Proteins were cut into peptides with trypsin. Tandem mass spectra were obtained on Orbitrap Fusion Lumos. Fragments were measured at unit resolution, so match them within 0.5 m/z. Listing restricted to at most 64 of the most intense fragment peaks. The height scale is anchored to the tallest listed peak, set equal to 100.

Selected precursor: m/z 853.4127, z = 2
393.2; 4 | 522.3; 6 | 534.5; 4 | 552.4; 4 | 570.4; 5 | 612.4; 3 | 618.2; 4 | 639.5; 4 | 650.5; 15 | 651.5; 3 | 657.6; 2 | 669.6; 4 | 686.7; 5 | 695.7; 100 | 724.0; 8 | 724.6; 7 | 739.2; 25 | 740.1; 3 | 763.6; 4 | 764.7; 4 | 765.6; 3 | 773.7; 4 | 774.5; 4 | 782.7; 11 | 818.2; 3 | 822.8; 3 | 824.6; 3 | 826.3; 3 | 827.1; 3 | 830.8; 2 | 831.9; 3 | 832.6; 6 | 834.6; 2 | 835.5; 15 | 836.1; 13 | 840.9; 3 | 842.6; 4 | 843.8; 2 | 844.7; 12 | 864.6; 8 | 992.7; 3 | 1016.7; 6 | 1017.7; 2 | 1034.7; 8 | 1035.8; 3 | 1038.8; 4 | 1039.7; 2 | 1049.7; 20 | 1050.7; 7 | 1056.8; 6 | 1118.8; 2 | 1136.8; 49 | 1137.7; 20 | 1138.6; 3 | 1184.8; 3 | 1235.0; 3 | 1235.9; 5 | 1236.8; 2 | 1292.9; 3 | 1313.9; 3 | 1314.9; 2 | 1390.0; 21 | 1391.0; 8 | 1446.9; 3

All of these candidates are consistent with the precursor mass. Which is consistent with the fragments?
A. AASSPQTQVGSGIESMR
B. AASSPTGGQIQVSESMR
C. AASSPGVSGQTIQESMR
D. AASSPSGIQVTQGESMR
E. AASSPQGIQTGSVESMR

Answer: C

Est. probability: 0.99
Annotated peaks:
| m/z | ion |
|---|---|
| 695.7 | y13++ |
| 1136.8 | y10+ |
| 739.2 | y14++ |
| 1390.0 | y13+ |
| 1049.7 | y9+ |
| 1137.7 | y10+ isotope |
| 650.5 | y5+ |
| 844.7 | prec-H2O++ |
| 782.7 | y15++ |
| 1391.0 | y13+ isotope |
| 864.6 | y7+ |
| 1050.7 | y9+ isotope |
| 1056.8 | b12+ |
| 522.3 | y4+ |
| 1235.9 | y11+ |
| 570.4 | b7+ |
| 842.6 | b10+ |
| 552.4 | b7-H2O+ |
| 393.2 | y3+ |
| 763.6 | y6+ |
| 639.5 | b8-H2O+ |
| 1038.8 | b12-H2O+ |
| 651.5 | y5+ isotope |
| 992.7 | y8+ |
| 818.2 | y16++ |
| 1184.8 | b13+ |
| 1313.9 | b14+ |
| 824.6 | b10-H2O+ |
| 1292.9 | y12+ |
| 843.8 | b10+ isotope |
| 657.6 | b8+ |
| 1314.9 | b14+ isotope |
| 1118.8 | y10-H2O+ |
| 1236.8 | y11+ isotope |